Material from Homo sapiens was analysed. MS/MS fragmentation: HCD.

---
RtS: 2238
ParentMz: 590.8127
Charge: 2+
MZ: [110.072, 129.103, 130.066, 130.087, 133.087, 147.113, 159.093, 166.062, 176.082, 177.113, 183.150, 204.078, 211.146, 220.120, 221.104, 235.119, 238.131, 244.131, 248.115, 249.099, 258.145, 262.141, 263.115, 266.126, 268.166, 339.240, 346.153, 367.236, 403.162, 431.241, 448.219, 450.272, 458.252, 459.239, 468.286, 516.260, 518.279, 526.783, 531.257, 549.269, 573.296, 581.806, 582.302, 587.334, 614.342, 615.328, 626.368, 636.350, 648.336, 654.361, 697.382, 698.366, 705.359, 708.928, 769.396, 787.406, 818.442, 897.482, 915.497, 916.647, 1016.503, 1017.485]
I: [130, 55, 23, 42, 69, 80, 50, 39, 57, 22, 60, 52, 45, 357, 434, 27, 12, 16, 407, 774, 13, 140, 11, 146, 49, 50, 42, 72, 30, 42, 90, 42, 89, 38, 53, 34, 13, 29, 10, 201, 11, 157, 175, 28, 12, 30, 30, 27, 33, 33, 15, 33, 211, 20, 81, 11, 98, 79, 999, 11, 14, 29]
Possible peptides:
1. QHPLGVTWDK | 0.99
PTMs: none | Molecular formula: C54H81N15O15 | Error: +6.1 ppm | Share of listed intensity explained: 76% | Species: Homo sapiens | Residues whose order the peaks leave open: none
Peaks accounted for: 147.113 [y_1] | 262.141 [y_2] | 448.219 [y_3] | 549.269 [y_4] | 648.336 [y_5] | 705.359 [y_6] | 818.442 [y_7] | 915.497 [y_8] | 458.252 [y_8++] | 526.783 [y_9++] | 266.126 [b_2] | 129.103 [y_1-H2O] | 130.087 [y_1-NH3] | 244.131 [y_2-H2O] | 531.257 [y_4-H2O] | 897.482 [y_8-H2O] | 248.115 [b_2-H2O] | 249.099 [b_2-NH3] | 346.153 [b_3-NH3] | 459.239 [b_4-NH3] | 516.260 [b_5-NH3] | 614.342 [b_6-H2O] | 615.328 [b_6-NH3] | 1016.503 [b_9-H2O] | 1017.485 [b_9-NH3] | 238.131 [a_2] | 581.806 [prec-H2O++] | 582.302 [prec-NH3++] | 183.150 [int. PL-CO] | 211.146 [int. PL] | 235.119 [int. HP] | 258.145 [int. GVT] | 268.166 [int. PLG] | 367.236 [int. PLGV] | 403.162 [int. TWD] | 468.286 [int. PLGVT] | 654.361 [int. PLGVTW] | 110.072 [Imm-H] | 159.093 [Imm-W]